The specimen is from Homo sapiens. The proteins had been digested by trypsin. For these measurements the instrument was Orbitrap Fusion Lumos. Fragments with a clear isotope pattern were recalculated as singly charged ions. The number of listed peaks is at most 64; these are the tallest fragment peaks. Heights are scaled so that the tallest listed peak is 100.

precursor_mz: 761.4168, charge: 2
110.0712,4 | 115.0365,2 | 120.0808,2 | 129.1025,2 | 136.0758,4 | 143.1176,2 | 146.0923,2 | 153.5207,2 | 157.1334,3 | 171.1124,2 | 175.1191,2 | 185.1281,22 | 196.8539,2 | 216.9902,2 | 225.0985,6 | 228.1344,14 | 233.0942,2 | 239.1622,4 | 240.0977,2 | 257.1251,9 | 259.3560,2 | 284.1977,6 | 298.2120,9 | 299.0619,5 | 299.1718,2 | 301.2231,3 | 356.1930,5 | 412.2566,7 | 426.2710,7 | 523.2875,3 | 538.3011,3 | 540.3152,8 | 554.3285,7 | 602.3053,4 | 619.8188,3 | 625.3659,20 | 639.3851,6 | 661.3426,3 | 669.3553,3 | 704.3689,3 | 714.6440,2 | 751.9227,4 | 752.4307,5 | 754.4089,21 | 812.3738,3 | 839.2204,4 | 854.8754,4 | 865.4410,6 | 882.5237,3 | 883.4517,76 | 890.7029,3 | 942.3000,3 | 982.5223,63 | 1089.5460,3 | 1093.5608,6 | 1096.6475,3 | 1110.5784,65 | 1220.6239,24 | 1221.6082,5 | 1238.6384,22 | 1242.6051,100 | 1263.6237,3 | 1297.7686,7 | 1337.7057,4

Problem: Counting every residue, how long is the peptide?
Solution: Its length is 13 residues.

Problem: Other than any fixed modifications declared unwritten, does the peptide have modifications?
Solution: Yes: a heavy SILAC label on R13.

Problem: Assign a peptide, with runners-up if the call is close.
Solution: LAVQQVEEAQQLR(+10.01) (almost certain)

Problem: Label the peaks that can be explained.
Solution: 143.1176 is internal AV-CO | 157.1334 is a(2)+ | 171.1124 is internal AV | 185.1281 is b(2)+ | 228.1344 is internal VQ | 257.1251 is internal QQ | 284.1977 is b(3)+ | 298.2120 is y(2)+ | 299.1718 is internal AVQ | 356.1930 is internal VQQ | 412.2566 is b(4)+ | 426.2710 is y(3)+ | 523.2875 is b(5)-NH3+ | 540.3152 is b(5)+ | 554.3285 is y(4)+ | 619.8188 is y(10)++ | 625.3659 is y(5)+ | 639.3851 is b(6)+ | 669.3553 is y(11)++ | 754.4089 is y(6)+ | 865.4410 is y(7)-H2O+ | 883.4517 is y(7)+ | 982.5223 is y(8)+ | 1093.5608 is y(9)-NH3+ | 1110.5784 is y(9)+ | 1220.6239 is y(10)-H2O+ | 1221.6082 is y(10)-NH3+ | 1238.6384 is y(10)+ | 1337.7057 is b(12)+

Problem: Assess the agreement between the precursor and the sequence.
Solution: Theoretical m/z = 761.4166, thus error = +0.3 ppm.

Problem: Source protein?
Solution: Golgi integral membrane protein 4 (GOLIM4, O00461), residues 416 to 428.

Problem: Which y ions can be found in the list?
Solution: y2, y3, y4, y5, y6, y7, y8, y9, y10 and y11.